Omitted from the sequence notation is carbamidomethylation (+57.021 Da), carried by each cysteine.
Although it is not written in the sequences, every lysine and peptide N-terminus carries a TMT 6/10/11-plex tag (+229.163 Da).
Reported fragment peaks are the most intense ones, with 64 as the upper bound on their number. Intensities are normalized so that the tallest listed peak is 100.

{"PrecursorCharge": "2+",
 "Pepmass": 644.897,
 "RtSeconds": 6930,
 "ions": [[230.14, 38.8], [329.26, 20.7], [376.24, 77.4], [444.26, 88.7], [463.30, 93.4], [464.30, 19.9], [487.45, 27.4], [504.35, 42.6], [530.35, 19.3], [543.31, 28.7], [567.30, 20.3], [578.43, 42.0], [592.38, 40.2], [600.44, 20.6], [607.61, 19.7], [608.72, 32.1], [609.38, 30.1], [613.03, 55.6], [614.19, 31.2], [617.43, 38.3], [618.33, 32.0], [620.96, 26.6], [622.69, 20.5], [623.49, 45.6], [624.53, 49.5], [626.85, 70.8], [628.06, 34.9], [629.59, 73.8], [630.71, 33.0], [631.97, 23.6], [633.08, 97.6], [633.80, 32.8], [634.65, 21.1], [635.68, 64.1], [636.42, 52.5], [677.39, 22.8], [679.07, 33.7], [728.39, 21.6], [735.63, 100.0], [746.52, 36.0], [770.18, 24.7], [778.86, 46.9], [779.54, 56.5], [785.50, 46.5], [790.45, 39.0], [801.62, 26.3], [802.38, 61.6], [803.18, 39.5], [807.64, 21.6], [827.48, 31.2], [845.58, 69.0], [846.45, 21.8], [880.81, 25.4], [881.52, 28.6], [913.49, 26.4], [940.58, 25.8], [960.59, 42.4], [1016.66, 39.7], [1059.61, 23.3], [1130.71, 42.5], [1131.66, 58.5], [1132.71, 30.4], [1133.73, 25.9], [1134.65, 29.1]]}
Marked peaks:
- 329.26: b1
- 376.24: y1
- 444.26: b2
- 504.35: y2
- 543.31: b3
- 635.68: precursor-H2O^2+
- 728.39: y4-H2O
- 746.52: y4
- 785.50: b5
- 845.58: y5
- 846.45: y5 isotope
- 913.49: b6
- 960.59: y6
Possible identities:
1) VDVLEQK (very high, 99%)
Molecular formula: C52[13C]8H103N11[15N]2O17 | Calculated monoisotopic mass: 1287.7804 Da | Matched intensity: 23% | Cleavages seen: 5 of 6 | Protein: Epidermal growth factor-like protein 7 (Egfl7, Q9QXT5) | Taxon: Mus musculus | Residues whose order the peaks leave open: L4-E5

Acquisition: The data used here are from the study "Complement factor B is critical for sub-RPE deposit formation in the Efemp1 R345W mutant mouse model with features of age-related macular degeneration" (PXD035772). Taxonomy: Mus musculus. Proteins were proteolysed with trypsin. Spectra were acquired by CID fragmentation; the instrument was Orbitrap Fusion Lumos. Fragment masses are of low resolution, good to about 0.5 m/z.